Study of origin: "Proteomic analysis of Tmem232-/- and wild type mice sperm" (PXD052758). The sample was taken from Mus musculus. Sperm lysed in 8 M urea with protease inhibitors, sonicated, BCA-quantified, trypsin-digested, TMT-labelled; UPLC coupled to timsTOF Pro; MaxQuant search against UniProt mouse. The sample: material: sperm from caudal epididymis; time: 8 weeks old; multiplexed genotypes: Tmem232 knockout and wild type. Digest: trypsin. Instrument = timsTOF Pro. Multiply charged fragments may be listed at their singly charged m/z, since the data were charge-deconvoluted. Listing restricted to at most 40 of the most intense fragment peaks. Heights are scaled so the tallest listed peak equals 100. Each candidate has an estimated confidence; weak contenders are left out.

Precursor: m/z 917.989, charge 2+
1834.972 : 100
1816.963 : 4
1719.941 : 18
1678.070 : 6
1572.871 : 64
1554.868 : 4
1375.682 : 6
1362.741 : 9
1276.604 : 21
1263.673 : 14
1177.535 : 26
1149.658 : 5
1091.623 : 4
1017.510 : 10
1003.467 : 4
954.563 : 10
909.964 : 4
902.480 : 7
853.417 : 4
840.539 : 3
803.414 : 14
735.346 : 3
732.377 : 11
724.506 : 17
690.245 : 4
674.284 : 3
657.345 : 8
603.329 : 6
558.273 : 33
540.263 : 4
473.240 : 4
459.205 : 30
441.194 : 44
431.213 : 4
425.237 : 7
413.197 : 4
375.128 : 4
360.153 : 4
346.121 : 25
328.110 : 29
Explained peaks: 724.506 y6 | 954.563 y8 +N(deam)D | 1091.623 y9 +H | 1263.673 y11 +DG | 1362.741 y12 +V | 1572.871 y14 +PL | 1719.941 y15 +F | 360.153 b3 +DFP | 473.240 b4 +L | 1554.868 y14-H2O | 1834.972 precursor | 425.237 PLVD internal
Suggested sequence: DFPLVDGHN(deam)DLPLLLR (very likely)
Calculated mass: 1833.9625 Da; Matched intensity: 44%; Backbone bonds with an ion: 8 of 15; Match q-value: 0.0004; Protein's organism: Mus musculus; Stretches of unproven order: D6-G7, N9-D10, L11-R16